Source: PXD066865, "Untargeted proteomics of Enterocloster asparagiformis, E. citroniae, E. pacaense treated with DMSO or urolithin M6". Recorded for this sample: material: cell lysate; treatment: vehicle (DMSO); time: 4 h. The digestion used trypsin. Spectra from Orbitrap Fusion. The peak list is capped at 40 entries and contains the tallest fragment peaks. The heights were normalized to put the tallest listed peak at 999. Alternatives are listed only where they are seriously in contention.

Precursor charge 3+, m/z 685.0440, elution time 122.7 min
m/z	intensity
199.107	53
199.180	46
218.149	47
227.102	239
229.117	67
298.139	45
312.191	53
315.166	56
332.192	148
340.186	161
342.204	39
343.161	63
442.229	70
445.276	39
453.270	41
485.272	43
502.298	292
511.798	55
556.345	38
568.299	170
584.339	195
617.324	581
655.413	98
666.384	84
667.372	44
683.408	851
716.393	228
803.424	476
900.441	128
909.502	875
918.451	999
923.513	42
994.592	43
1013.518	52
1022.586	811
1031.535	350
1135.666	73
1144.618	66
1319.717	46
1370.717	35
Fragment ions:
m/z 199.11: internal PE-CO
m/z 218.15: y2
m/z 227.10: internal PE
m/z 229.12: internal ID
m/z 315.17: y3-NH3
m/z 332.19: y3
m/z 340.19: b3-NH3
m/z 342.20: b6++
m/z 343.16: internal DQV
m/z 442.23: internal DQVV
m/z 445.28: y4
m/z 453.27: internal PEII
m/z 485.27: b4
m/z 502.30: y5
m/z 511.80: b9++
m/z 556.35: a5
m/z 568.30: internal PEIID
m/z 584.34: b5
m/z 617.32: y6
m/z 655.41: a6
m/z 666.38: b6-NH3
m/z 683.41: b6
m/z 716.39: y7
m/z 803.42: y8
m/z 900.44: y9-H2O
m/z 909.50: b8
m/z 918.45: y9
m/z 994.59: a9
m/z 1013.52: y10-H2O
m/z 1022.59: b9
m/z 1031.54: y10
m/z 1135.67: b10
m/z 1144.62: y11
m/z 1319.72: b12-H2O
m/z 1370.72: y13
Sequence: KIDQVVPEIIDSVDGLNAK [0.99]
Modified residues: none
Monoisotopic mass: 2052.1103 Da
Precursor error: -0.1 ppm
Backbone bonds with an ion: 13 of 18
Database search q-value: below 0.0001
Taxon: Enterocloster citroniae